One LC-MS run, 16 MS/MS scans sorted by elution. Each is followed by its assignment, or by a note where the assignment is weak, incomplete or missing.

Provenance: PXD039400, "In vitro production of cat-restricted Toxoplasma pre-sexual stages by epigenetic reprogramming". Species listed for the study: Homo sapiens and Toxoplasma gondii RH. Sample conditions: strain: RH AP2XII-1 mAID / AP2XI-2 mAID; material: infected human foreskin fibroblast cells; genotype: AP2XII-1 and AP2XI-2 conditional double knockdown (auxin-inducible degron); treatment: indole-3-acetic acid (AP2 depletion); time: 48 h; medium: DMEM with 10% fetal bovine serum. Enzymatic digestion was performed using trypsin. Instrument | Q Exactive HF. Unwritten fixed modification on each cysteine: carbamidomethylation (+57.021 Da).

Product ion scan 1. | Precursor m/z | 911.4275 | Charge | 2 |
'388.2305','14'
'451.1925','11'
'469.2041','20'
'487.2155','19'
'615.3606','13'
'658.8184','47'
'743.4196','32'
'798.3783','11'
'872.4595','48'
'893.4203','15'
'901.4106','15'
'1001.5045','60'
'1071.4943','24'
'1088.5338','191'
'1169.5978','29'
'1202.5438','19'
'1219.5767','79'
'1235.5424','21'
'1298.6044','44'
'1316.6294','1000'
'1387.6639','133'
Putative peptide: TSSGTAPMSEEQQVAAAR selected as M+1
Match probability: 0.99
Residues the ladder does not order: T1-T5, Q13-V14, A15-R18
Assigned peaks: {"388.23": "y4+", "487.22": "b6-H2O+", "615.36": "y6+", "658.82": "y12++", "743.42": "y7+", "872.46": "y8+", "1001.50": "y9+", "1088.53": "y10+", "1202.54": "y11-NH3+", "1219.58": "y11+", "1316.63": "y12+", "1387.66": "y13+"}

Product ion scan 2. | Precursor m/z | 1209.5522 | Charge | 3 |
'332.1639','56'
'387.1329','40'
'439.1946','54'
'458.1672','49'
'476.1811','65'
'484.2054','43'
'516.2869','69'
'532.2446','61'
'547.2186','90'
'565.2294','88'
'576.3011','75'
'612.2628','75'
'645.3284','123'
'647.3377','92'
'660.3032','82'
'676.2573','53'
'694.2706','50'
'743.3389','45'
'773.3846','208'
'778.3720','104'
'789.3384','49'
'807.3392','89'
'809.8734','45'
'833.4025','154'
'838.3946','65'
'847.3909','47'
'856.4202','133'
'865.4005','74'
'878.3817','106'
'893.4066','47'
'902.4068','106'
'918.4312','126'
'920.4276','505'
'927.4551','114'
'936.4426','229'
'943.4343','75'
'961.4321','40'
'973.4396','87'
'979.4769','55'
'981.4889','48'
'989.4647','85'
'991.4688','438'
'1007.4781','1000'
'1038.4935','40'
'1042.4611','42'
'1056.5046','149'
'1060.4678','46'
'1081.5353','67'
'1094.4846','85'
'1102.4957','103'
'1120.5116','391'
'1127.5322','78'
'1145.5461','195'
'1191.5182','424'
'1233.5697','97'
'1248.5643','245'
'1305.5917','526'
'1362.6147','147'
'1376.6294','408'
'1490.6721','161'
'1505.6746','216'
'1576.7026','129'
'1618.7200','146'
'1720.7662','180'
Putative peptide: TEAHPELSAAPEEQQGGATGSAEAGGAEASGEAGTAEAK selected as M+2
Match probability: 0.99
Residues the ladder does not order: T1-H4, P5-L7, P11-E12, G17-A18, G20-S21, G26-A27, G31-E32, G34-K39
Assigned peaks: {"439.19": "b4+", "484.21": "internal-PEEQ", "576.30": "y6+", "612.26": "internal-PEEQQ", "647.34": "y7+", "778.37": "b7+", "809.87": "b15++", "833.40": "y9+", "838.39": "b16++", "847.39": "b8-H2O+", "865.40": "b8+", "893.41": "b18-H2O++", "902.41": "b18++", "918.43": "b9-H2O+", "920.43": "y10+", "936.44": "b9+", "973.44": "y11-H2O+", "989.46": "b10-H2O+", "991.47": "y11+", "1007.48": "b10+", "1060.47": "b22++", "1102.50": "y12-H2O+", "1120.51": "y12+", "1233.57": "b12+", "1248.56": "y14+", "1305.59": "y15+", "1362.61": "b13+", "1376.63": "y16+", "1490.67": "b14+", "1505.67": "y17+", "1576.70": "y18+", "1618.72": "b15+", "1720.77": "y20+"}

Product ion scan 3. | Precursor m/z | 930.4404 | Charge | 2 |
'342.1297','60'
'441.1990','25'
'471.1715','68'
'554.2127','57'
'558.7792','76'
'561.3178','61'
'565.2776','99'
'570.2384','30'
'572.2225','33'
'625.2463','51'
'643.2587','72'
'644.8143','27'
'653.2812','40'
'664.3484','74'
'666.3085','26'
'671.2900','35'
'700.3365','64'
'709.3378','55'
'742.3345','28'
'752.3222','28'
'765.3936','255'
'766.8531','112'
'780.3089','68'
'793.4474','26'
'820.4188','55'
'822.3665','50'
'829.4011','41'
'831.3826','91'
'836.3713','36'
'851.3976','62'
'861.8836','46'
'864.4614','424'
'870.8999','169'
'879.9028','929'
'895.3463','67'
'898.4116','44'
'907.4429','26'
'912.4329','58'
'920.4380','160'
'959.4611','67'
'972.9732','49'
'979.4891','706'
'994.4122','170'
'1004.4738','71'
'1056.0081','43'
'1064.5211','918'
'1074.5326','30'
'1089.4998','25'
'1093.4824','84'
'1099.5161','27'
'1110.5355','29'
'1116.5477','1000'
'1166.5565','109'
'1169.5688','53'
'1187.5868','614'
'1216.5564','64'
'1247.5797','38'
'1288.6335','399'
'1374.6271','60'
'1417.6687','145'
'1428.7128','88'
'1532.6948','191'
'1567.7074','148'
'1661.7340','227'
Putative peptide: VPEDETAHDVTVTMSAR selected as M+2
Match probability: 0.99
Residues the ladder does not order: T13-R17
Assigned peaks: {"342.13": "internal-PED", "441.20": "b4+", "471.17": "internal-PEDE", "558.78": "y10++", "565.28": "y5+", "570.24": "b5+", "572.22": "internal-PEDET", "643.26": "internal-PEDETA", "644.81": "y12++", "653.28": "b6-H2O+", "664.35": "y6+", "671.29": "b6+", "700.34": "y13-H2O++", "709.34": "y13++", "765.39": "y7+", "766.85": "y14++", "822.37": "y15-H2O++", "831.38": "y15++", "864.46": "y8+", "870.90": "y16-H2O++", "879.90": "y16++", "920.44": "prec-H2O++", "979.49": "y9+", "994.41": "b9+", "1093.48": "b10+", "1099.52": "y10-NH3+", "1116.55": "y10+", "1169.57": "y11-H2O+", "1187.59": "y11+", "1288.63": "y12+", "1417.67": "y13+", "1532.69": "y14+", "1661.73": "y15+"}

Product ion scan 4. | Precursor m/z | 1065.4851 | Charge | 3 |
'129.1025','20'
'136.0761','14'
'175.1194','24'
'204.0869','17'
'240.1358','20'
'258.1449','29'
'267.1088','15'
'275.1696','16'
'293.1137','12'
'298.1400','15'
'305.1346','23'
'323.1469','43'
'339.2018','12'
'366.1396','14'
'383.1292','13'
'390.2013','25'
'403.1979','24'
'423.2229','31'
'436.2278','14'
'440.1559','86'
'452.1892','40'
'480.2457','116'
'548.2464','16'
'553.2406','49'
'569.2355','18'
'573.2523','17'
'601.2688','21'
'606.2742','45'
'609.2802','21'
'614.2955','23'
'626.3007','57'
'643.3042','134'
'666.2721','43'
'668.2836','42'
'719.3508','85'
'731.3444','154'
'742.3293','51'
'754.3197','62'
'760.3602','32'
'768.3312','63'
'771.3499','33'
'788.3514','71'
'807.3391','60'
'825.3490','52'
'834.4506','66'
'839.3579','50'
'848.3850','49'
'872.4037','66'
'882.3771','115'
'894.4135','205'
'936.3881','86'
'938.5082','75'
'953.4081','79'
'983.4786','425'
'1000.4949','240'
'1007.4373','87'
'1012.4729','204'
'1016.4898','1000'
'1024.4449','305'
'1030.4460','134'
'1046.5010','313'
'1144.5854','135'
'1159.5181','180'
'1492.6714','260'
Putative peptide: NAHETNSAGAAFAGEYEAEEKPAELSEDQK selected as M+1
Match probability: 0.99
Residues the ladder does not order: N1-H3, N6-A8, F12-E20, P22-E24, S26-E27, Q29-K30
Assigned peaks: {"129.10": "y1-H2O+", "136.08": "imm Y", "258.14": "y2-NH3+", "267.11": "internal-HE", "275.17": "y2+", "293.11": "internal-EY", "298.14": "internal-PAE", "305.13": "b3-H2O+", "323.15": "b3+", "390.20": "y3+", "452.19": "b4+", "553.24": "b5+", "606.27": "y5+", "719.35": "y6+", "807.34": "b8-H2O+", "825.35": "b8+", "882.38": "b9+", "936.39": "b10-NH3+", "953.41": "b10+", "1016.49": "y9+", "1024.44": "b11+", "1144.59": "y10+"}

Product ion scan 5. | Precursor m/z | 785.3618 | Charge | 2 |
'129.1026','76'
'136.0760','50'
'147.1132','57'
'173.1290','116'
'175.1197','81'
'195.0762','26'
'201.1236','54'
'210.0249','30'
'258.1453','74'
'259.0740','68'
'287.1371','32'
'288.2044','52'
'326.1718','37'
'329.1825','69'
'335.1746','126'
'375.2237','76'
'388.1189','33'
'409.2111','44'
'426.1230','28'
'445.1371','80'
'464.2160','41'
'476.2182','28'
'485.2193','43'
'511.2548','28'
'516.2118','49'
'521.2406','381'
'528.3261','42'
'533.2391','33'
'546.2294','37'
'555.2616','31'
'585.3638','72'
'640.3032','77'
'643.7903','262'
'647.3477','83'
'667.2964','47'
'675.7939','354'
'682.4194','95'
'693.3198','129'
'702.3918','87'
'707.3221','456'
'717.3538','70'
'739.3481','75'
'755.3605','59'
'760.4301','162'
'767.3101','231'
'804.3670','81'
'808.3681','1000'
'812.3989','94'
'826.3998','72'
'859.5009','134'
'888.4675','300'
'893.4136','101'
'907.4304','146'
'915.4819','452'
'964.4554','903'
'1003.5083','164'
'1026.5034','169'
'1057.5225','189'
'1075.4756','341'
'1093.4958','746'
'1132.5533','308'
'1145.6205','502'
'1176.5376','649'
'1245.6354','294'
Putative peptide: SIQM(ox)EGVTWGEGMK selected as M+1
Match probability: 0.99
Residues the ladder does not order: S1-I2, G12-M13
Assigned peaks: {"129.10": "y1-H2O+", "147.11": "y1+", "173.13": "a2+", "201.12": "b2+", "258.15": "internal-GVT", "329.18": "b3+", "335.17": "y3+", "464.22": "y4+", "476.22": "b4+", "521.24": "y5+", "675.79": "y12-H2O++", "707.32": "y6+", "808.37": "y7+", "907.43": "y8+", "964.46": "y9+", "1093.50": "y10+", "1176.54": "y11-CH4SO+"}

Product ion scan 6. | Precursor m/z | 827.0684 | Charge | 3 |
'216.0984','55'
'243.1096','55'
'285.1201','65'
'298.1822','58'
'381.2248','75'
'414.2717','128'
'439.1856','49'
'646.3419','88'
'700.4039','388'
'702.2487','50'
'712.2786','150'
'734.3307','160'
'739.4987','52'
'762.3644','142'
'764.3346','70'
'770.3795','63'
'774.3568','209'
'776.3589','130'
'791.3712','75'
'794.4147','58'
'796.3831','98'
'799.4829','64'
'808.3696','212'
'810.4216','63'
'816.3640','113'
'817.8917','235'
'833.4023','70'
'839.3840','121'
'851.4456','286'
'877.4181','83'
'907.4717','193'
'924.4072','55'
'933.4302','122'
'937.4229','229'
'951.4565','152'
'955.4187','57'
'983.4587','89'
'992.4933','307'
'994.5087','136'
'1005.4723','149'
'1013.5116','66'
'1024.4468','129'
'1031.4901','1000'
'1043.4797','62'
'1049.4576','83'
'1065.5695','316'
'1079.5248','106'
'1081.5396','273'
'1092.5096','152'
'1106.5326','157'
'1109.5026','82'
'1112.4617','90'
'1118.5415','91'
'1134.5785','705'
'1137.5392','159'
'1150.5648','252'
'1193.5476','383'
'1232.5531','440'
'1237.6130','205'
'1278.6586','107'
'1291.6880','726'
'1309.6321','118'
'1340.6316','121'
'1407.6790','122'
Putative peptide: SQSLPPEDGTDISAEVGGEVQPHK selected as M+2
Match probability: 0.90
Residues the ladder does not order: S1-Q2, S3-L4, P5-I12, S13-V16, G18-Q21, P22-K24
Assigned peaks: {"216.10": "b2+", "285.12": "b3-H2O+", "381.22": "y3+", "794.41": "y7+", "851.45": "y8+", "1031.49": "y20++", "1079.52": "y21-NH3++", "1237.61": "y12+"}

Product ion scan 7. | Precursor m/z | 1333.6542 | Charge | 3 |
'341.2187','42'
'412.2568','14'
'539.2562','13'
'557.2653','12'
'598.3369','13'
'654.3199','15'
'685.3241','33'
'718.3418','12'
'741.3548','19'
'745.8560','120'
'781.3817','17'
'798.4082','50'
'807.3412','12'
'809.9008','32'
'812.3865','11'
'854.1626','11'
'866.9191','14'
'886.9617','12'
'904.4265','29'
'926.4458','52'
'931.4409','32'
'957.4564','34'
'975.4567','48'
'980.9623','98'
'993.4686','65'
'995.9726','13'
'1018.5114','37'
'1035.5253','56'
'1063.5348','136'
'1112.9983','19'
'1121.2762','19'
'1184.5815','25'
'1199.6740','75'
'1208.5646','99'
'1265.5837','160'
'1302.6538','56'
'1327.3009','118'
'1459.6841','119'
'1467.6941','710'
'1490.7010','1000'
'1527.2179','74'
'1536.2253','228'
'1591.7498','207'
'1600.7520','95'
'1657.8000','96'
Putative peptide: AAQASQQIQHPAASLAQAFSEENKPGAGPGQNASSSFSAR selected as M+2
Match probability: 0.90
Residues the ladder does not order: A1-Q6, Q9-H10, P11-A13, S14-A18, F19-S20, P25-A27, P29-Q31, S35-R40
Assigned peaks: {"539.26": "b6-H2O+", "557.27": "b6+", "654.32": "y6+", "685.32": "b7+", "741.35": "y7+", "745.86": "y16++", "781.38": "b8-NH3+", "798.41": "b8+", "809.90": "y17++", "812.39": "y8+", "866.92": "y18++", "886.96": "b18++", "926.45": "y9+", "931.44": "y19++", "995.97": "y20++", "1035.53": "a10+", "1063.53": "b10+", "1113.00": "y22++", "1208.56": "y12+", "1265.58": "y13+", "1302.65": "b13+", "1327.30": "prec-NH3+++", "1467.69": "y30++", "1490.70": "y16+", "1527.22": "b31-H2O++", "1536.23": "b31++", "1591.75": "y32-NH3++", "1600.75": "y17-H2O+"}

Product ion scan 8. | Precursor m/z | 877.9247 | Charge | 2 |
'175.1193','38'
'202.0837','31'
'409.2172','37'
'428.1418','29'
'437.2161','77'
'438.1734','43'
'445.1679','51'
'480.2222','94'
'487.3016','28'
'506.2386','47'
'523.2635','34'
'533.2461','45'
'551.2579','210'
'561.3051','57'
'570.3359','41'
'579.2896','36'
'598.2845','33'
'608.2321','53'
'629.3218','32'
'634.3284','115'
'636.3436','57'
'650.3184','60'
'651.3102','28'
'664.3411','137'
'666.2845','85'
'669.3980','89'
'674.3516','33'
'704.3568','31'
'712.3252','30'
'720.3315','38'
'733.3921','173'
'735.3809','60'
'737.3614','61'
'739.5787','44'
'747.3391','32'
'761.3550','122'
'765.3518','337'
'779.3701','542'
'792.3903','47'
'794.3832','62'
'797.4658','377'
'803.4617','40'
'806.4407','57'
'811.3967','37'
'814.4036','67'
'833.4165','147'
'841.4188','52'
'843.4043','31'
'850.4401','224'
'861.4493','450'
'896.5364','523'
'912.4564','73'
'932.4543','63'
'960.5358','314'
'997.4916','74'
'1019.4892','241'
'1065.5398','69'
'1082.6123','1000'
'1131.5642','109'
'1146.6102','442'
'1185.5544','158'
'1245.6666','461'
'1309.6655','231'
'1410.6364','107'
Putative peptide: NSDQYWVQVM(ox)QIAR selected as M+1
Match probability: 0.99
Residues the ladder does not order: N1-S2, D3-Q4, Q11-A13
Assigned peaks: {"175.12": "y1+", "202.08": "b2+", "428.14": "b4-NH3+", "445.17": "b4+", "487.30": "y4+", "570.34": "y5-CH4SO+", "608.23": "b5+", "634.33": "y5+", "733.39": "y6+", "797.47": "y7-CH4SO+", "811.40": "y13-H2O++", "861.45": "y7+", "896.54": "y8-CH4SO+", "960.54": "y8+", "1082.61": "y9-CH4SO+", "1146.61": "y9+", "1309.67": "y10+"}

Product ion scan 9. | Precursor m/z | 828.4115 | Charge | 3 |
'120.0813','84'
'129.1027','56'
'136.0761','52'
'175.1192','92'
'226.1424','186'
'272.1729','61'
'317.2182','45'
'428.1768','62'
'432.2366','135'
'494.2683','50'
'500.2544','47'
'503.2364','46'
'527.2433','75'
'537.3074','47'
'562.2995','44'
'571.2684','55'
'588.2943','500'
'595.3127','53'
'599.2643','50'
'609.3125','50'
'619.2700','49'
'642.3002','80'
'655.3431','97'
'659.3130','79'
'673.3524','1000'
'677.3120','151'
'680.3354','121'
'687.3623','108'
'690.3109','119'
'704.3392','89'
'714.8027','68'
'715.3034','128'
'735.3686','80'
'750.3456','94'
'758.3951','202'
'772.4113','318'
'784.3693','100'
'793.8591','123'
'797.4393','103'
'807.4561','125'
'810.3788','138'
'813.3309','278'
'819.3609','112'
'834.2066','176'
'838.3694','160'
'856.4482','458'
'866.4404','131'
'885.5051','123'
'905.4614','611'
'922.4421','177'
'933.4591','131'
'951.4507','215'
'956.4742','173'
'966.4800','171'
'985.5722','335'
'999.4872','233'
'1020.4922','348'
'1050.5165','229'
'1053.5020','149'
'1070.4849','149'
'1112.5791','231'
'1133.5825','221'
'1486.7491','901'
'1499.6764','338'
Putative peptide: AFDQDGWLHSGDVAVIVPGSN(deam)AVK
Match probability: 0.75
Competing matches: anything else - 0.25
Assigned peaks: {"120.08": "imm F", "129.10": "y1-H2O+", "317.22": "y3+", "428.18": "internal-PGSN(deam)A", "527.24": "internal-PGSN(deam)AV", "655.34": "y7-H2O+", "673.35": "y7+", "714.80": "b13++", "750.35": "b14++", "772.41": "y8+", "885.51": "y9+", "1070.48": "b9+", "1499.68": "b14+"}

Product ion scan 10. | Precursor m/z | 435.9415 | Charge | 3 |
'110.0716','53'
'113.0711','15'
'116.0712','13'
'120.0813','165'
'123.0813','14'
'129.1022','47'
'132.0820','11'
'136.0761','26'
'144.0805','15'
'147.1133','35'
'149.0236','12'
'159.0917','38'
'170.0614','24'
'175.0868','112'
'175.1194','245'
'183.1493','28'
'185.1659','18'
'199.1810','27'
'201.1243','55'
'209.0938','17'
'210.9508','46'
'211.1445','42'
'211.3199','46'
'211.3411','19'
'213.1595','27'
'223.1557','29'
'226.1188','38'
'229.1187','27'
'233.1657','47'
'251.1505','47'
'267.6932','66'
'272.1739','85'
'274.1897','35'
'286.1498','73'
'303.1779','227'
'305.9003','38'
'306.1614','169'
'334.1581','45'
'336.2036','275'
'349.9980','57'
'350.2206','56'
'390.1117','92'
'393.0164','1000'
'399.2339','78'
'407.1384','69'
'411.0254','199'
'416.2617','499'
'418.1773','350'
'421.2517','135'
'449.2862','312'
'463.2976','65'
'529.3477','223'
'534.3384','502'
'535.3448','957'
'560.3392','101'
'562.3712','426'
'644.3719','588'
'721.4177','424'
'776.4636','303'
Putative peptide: VVHLLVDLLQR selected as M+1
Match probability: 0.99
Residues the ladder does not order: V1-H3
Assigned peaks: {"110.07": "imm H", "175.12": "y1+", "286.15": "y2-NH3+", "303.18": "y2+", "336.20": "b3+", "350.22": "internal-VHL", "399.23": "y3-NH3+", "416.26": "y3+", "449.29": "b4+", "529.35": "y4+", "562.37": "b5+", "644.37": "y5+", "776.46": "b7+"}

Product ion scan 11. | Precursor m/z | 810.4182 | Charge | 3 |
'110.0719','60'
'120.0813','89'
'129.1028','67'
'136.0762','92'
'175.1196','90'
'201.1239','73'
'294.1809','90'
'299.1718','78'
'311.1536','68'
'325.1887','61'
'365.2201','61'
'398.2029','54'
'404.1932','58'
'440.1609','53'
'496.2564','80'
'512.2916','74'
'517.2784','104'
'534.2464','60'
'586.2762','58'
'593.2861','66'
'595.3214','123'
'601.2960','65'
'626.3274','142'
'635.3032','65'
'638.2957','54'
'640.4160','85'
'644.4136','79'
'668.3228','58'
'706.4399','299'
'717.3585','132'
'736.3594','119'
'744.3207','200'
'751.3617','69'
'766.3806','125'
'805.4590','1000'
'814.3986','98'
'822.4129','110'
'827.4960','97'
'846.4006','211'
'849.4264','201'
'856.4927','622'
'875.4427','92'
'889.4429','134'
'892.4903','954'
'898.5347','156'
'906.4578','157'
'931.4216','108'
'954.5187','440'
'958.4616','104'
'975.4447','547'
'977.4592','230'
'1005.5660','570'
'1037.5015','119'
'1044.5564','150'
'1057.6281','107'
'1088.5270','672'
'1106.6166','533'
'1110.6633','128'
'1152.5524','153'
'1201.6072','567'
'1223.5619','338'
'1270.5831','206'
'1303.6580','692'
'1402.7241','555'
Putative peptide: LTKDDYIGMADVTLSPIVYGTR selected as M+1
Match probability: 0.99
Residues the ladder does not order: L1-Y6, I7-G8, A10-D11, P16-I17, Y19-T21
Assigned peaks: {"136.08": "imm Y", "175.12": "y1+", "496.26": "y4+", "595.32": "y5+", "736.36": "b6+", "805.46": "y7+", "889.44": "b8-NH3+", "892.49": "y8+", "906.46": "b8+", "1005.57": "y9+", "1037.50": "b9+", "1106.62": "y10+", "1223.56": "b11+"}

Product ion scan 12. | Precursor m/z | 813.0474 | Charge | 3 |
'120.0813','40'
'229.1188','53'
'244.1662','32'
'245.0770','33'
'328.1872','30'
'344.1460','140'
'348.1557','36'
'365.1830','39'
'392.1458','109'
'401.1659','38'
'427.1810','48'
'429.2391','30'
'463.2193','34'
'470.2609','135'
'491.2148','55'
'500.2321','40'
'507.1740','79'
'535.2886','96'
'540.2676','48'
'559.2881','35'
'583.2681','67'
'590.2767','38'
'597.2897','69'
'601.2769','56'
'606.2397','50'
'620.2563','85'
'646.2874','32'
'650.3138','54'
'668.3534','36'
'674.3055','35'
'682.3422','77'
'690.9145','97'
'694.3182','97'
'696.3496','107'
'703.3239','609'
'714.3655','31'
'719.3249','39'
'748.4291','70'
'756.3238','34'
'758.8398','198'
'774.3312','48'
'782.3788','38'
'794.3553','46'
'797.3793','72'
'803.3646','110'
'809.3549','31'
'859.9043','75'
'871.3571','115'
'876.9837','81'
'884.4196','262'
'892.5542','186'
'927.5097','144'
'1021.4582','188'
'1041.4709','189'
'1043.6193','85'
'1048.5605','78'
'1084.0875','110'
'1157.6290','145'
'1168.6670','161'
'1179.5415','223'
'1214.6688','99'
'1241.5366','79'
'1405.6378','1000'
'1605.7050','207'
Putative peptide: IDFEDVIAEPEGTHSFDGIW(diox)K
Match probability: 0.90
Residues the ladder does not order: I1-D2, F3-D5, A8-E9, P10-E11, G12-H14, G18-I19, W20-K21
Assigned peaks: {"120.08": "imm F", "229.12": "b2+", "245.08": "internal-ED", "328.19": "internal-DVI", "344.15": "internal-EDV", "348.16": "y2-NH3+", "365.18": "y2+", "392.15": "internal-DFE", "427.18": "internal-AEPE", "491.21": "internal-FEDV", "507.17": "internal-DFED", "535.29": "y4+", "590.28": "y10++", "620.26": "b5+", "646.29": "y11-NH3++", "650.31": "y5+", "694.32": "y12-H2O++", "703.32": "y12++", "719.32": "b6+", "758.84": "y13-H2O++", "794.36": "y14-H2O++", "797.38": "y6+", "803.36": "y14++", "859.90": "y15++", "884.42": "y7+", "1179.54": "y10+", "1405.64": "y12+", "1605.71": "y14+"}

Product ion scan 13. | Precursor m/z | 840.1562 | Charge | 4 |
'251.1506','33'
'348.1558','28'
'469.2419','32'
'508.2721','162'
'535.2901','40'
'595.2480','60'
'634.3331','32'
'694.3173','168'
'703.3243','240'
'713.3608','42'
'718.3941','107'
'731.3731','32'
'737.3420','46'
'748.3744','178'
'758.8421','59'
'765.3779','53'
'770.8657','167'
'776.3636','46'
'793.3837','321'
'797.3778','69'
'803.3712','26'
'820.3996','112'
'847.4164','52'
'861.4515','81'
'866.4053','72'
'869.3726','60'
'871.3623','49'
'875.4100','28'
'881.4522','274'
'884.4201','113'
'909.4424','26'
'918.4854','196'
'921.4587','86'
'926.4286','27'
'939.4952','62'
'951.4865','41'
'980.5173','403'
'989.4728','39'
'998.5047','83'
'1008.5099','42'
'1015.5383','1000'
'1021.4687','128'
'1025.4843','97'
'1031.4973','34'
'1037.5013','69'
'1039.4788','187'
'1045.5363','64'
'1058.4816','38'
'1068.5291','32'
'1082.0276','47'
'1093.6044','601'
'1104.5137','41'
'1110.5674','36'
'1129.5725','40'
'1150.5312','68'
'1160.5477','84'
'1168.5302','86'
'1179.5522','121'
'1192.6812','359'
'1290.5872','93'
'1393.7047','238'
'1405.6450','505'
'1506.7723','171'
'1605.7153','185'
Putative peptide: HLNDDVVKIDFEDVIAEPEGTHSFDGIW(diox)K
Match probability: 0.90
Residues the ladder does not order: H1-L2, N3-D5, K8-E12, A16-E17, P18-E19, G20-T21, F24-D25, G26-K29
Assigned peaks: {"251.15": "b2+", "348.16": "y2-NH3+", "535.29": "y4+", "595.25": "b5+", "694.32": "b6+", "703.32": "y12++", "713.36": "b12++", "758.84": "y13-H2O++", "770.87": "b13++", "776.36": "b7-NH3+", "793.38": "b7+", "797.38": "y6+", "803.37": "y14++", "820.40": "b14++", "866.41": "y7-H2O+", "884.42": "y7+", "909.44": "y16++", "1021.47": "y8+", "1104.51": "y9-H2O+", "1160.55": "b21-NH3++", "1179.55": "y10+", "1290.59": "y11-H2O+", "1405.65": "y12+", "1605.72": "y14+"}

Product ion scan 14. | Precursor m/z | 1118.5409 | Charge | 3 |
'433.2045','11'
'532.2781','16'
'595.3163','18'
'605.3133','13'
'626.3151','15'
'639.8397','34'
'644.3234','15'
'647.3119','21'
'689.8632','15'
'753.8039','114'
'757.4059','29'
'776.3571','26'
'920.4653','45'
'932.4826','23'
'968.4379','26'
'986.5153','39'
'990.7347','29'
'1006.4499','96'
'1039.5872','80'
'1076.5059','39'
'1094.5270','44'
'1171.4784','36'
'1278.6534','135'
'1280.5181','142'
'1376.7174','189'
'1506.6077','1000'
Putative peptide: KASDEILYSSIAVLENIPENCTEEDVEER selected as M+1
Match probability: 0.85
Competing matches: anything else - 0.15
Residues the ladder does not order: K1-I6, I11-A12, V13-I17, P18-E19, N20-C21, T22-E23, E27-R29
Assigned peaks: {"433.20": "y3+", "532.28": "y4+", "595.32": "b11-H2O++", "626.32": "b6-H2O+", "639.84": "b12++", "644.32": "b6+", "647.31": "y5+", "753.80": "y12++", "757.41": "b7+", "776.36": "y6+", "920.47": "b8+", "1006.45": "y8+", "1076.51": "b10-H2O+", "1094.53": "b10+", "1278.65": "b12+", "1280.52": "y10+", "1506.61": "y12+"}

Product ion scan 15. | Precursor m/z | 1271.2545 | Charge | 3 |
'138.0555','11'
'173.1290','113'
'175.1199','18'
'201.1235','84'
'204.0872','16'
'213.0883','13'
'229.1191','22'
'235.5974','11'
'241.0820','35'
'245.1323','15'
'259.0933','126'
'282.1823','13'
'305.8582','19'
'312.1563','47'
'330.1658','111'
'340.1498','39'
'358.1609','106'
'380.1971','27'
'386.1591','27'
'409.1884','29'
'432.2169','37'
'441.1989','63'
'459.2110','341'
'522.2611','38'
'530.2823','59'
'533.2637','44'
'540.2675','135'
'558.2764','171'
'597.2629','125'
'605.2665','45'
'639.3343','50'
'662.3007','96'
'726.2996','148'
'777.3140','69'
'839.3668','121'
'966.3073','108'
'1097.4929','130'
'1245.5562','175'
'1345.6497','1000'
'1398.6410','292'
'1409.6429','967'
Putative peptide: TVEEVVDNESFFNFFTDHEIPSEEKIETM(ox)SDK selected as M+3
Match probability: 0.80
Competing matches: anything else - 0.20
Assigned peaks: {"173.13": "a2+", "201.12": "b2+", "229.12": "internal-VE", "241.08": "internal-EE-H2O", "259.09": "internal-EE", "312.16": "b3-H2O+", "330.17": "b3+", "340.15": "internal-VEE-H2O", "358.16": "internal-VEE", "409.19": "internal-FFN", "441.20": "b4-H2O+", "459.21": "b4+", "530.28": "a5+", "540.27": "b5-H2O+", "558.28": "b5+", "597.26": "y5+", "639.33": "b6-H2O+", "662.30": "y6-CH4SO+", "726.30": "y6+", "839.37": "y7+", "1345.65": "y12-CH4SO+", "1409.64": "y12+"}

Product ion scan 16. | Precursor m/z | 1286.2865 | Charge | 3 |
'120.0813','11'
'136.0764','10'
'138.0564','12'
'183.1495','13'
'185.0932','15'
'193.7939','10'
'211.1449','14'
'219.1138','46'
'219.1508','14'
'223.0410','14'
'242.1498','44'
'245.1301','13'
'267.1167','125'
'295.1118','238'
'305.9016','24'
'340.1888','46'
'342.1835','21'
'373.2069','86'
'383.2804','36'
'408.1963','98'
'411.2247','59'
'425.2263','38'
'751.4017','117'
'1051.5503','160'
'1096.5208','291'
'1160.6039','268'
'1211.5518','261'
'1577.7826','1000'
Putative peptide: YMLQPLEAYTFINPHCLDAPGIVDTEDFEQTVK selected as M+2
Match probability: 0.55
Competing matches: anything else - 0.45
Assigned peaks: {"120.08": "imm F", "136.08": "imm Y", "183.15": "internal-PL-CO", "211.14": "internal-PL", "242.15": "internal-LQ", "267.12": "a2+", "295.11": "b2+", "340.19": "internal-PLE", "408.20": "b3+", "411.22": "internal-PLEA", "751.40": "y6+", "1096.52": "y9+", "1211.55": "y10+", "1577.78": "y14+"}